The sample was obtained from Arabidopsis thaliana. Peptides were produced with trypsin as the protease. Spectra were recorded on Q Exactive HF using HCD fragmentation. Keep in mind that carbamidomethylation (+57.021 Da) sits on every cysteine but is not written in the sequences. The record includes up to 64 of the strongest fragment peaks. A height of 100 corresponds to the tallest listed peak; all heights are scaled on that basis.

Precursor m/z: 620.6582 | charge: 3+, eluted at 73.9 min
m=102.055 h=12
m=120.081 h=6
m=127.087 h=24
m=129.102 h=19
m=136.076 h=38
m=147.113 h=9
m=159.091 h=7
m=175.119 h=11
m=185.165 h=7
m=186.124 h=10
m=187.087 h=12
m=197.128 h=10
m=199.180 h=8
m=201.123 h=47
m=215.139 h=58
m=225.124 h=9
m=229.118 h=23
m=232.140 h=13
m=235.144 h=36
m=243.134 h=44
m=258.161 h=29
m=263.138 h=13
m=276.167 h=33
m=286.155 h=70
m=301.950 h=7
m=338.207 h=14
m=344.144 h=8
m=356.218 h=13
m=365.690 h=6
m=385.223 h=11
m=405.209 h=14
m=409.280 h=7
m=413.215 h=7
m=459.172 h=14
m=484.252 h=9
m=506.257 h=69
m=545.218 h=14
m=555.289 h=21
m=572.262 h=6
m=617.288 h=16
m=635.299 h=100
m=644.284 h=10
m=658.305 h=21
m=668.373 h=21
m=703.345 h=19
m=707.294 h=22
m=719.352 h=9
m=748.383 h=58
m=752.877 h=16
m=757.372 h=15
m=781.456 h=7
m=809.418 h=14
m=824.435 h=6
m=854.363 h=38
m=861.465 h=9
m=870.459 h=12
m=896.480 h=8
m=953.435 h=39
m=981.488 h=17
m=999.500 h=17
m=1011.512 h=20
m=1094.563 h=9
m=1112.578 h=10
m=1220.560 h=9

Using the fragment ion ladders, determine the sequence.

A neutral mass of 1858.953 Da follows from the precursor at m/z 620.6582 with charge 3+.

Beginning at water plus a proton (19.018), read the y ions from the C-terminus:
y1 175.119: +156.101 = R
y2 276.167: +101.048 = T
y3 405.209: +129.042 = E
y4 506.257: +101.048 = T
y5 635.299: +129.042 = E
y6 748.383: +113.084 = L/I
y7 861.465: +113.082 = L/I
y? 1220.560: +359.095 = residues not identified by this step
What remains between the final y ion and the whole peptide (MH+)? 639.40 = residues not identified by this step

We read the b series from the N-terminus, starting from a proton (1.007):
b2 243.134: +242.127 = a gap consistent with E + L/I, or K + N
b3 356.218: +113.084 = L/I
b? 870.459: +514.241 = residues not identified by this step
b? 999.500: +129.041 = E
b? 1112.578: +113.078 = L/I

Between the cleavages of b 356.218 and y 1220.560, by the precursor mass: 284.19 = a gap consistent with K + R
Between the cleavages of b 870.459 and y 1220.560, by the precursor mass: 230.05 = perhaps D + D

So far the sequence reads {242.127}L{284.19}{230.05}ELLETETR, with masses in place of the unread parts. L stands for leucine or isoleucine, which have the same mass.

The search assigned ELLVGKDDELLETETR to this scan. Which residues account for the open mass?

242.127: EL, 242.127 by calculation
284.19: VGK, 284.185 by calculation
230.05: DD, 230.054 by calculation
Its calculated mass is 1858.952 Da, and the precursor gives 1858.953.

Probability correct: 0.99
Ion assignments: 102.055 (a1); 175.119 (y1); 186.124 (int GK); 215.139 (a2); 225.124 (b2-18); 243.134 (b2); 276.167 (y2); 338.207 (b3-18); 356.218 (b3); 365.690 (y6-18(2+)); 405.209 (y3); 506.257 (y4); 617.288 (y5-18); 635.299 (y5); 703.345 (y12(2+)); 748.383 (y6); 752.877 (y13(2+)); 809.418 (y14(2+)); 861.465 (y7); 870.459 (b8); 981.488 (b9-18); 999.500 (b9); 1094.563 (b10-18); 1112.578 (b10); 1220.560 (y10)